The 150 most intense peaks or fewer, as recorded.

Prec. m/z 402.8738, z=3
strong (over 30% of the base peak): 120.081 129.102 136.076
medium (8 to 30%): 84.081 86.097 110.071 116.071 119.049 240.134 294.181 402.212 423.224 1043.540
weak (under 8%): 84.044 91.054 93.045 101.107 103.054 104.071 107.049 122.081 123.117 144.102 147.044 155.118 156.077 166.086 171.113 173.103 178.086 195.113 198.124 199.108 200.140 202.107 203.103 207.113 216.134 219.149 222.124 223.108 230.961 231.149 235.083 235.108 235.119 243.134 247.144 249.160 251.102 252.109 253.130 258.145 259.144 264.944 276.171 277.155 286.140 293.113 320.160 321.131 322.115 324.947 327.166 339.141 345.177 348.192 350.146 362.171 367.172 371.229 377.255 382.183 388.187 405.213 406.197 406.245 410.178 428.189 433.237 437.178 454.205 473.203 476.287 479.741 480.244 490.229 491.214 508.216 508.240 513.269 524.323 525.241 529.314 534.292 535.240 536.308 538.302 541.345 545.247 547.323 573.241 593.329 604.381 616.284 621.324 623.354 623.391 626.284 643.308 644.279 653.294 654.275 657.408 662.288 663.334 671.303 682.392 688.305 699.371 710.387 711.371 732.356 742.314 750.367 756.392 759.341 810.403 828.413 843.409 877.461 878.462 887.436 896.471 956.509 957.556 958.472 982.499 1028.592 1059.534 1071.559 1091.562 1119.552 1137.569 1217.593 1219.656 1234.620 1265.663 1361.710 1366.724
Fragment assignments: 166.086 y1 +F, 294.181 y2 +K, 423.224 y3 +E, 536.308 y4 +I, 699.371 y5 +Y, 828.413 y6 +E, 956.509 y7 +K, 1043.540 y8 +S, 251.102 b2 +YS, 508.240 b4 +KE, 671.303 b5 +Y, 276.171 y2-H2O, 277.155 y2-NH3, 405.213 y3-H2O, 406.197 y3-NH3, 810.403 y6-H2O, 513.269 y8-H2O^2+, 362.171 b3-NH3, 490.229 b4-H2O, 491.214 b4-NH3, 653.294 b5-H2O, 654.275 b5-NH3, 223.108 a2, 480.244 a4, 643.308 a5, 327.166 int. SKE-H2O, 345.177 int. SKE, 371.229 int. IEK, 534.292 int. KEYI, 535.240 int. EYIE, 84.044 imm. E-H2O, 84.081 imm. K-NH3, 86.097 imm. L/I, 101.107 imm. K, 120.081 imm. F, 136.076 imm. Y
Possible sequences:
* YSKEYIEKF (almost certain, 99%)
Formula: C58H83N11O17 | Theoretical neutral mass: 1205.5968 Da | Precursor error: +2.3 ppm | Share of listed intensity explained: 41% | Cleavages seen: 8 of 8 | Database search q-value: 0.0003 | Source protein: Phosphatidylinositol 3-kinase regulatory subunit alpha (PIK3R1, P27986) | Residues: 504-512
Probable second peptide in the scan: VFKYLAKAYASNHP (4+), giving 116.071 y1, 247.144 b2, 253.130 y2, 367.172 y3, 454.205 y4, 525.241 y5, 538.302 b4, 688.305 y6, 759.341 y7, 887.436 y8, 958.472 y9, 1071.559 y10, 1234.620 y11

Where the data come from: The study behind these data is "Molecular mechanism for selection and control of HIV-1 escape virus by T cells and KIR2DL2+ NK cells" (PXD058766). The study covers Homo sapiens and Human immunodeficiency virus 1. Conditions of this sample: strain: CD4.221-C*12:02; material: B lymphoblastoid cells; treatment: HIV-1 NL4-3 PolV472A infection; genotype: virus Pol V472A mutant; time: 3 days post infection; extract: HLA class I peptides (W6/32 immunoprecipitation); fraction: even fraction pool. The workflow contained no protease digestion step. Instrument = Q Exactive HF.